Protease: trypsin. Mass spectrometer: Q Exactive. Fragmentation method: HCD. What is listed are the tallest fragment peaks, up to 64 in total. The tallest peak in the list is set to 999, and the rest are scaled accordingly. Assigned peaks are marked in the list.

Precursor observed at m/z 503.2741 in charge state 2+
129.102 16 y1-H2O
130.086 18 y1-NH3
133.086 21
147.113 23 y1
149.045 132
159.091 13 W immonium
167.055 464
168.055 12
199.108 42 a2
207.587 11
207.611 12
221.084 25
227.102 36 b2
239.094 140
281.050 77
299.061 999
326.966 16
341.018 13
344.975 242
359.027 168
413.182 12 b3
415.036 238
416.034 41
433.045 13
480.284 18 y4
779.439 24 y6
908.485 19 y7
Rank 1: PEWLSFVK
Estimated confidence: high
Calculated monoisotopic mass: 1004.5331 Da | Mass error: +0.5 ppm | Intensity explained: 8% | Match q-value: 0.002 | Observed mass: 1004.534 Da